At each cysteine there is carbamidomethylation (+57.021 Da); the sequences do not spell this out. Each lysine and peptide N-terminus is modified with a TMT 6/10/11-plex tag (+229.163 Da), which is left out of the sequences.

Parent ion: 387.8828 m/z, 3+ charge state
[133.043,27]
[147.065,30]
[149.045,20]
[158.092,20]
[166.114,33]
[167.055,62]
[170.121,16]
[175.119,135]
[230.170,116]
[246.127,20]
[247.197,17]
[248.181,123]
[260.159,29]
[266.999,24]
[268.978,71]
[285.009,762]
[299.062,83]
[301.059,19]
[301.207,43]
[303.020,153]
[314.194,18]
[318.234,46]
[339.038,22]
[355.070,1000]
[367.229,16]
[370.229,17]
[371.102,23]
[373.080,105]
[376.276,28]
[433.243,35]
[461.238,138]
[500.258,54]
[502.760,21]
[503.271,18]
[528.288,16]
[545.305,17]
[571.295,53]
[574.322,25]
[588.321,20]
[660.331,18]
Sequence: ACIHYLR, probability 60%; ASWAREGR, probability 10%
What each peak is, assuming the first: {"133.043": "imm(C(cam))", "158.092": "y1-NH3", "175.119": "y1", "230.170": "tag ion", "301.207": "b1", "433.243": "a2", "461.238": "b2", "571.295": "y4-NH3", "574.322": "b3", "588.321": "y4"}

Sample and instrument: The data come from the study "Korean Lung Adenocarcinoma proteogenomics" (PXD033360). Origin (species): Homo sapiens. Proteolysis was carried out with trypsin. The instrument in this experiment was Q Exactive; ions were fragmented by HCD.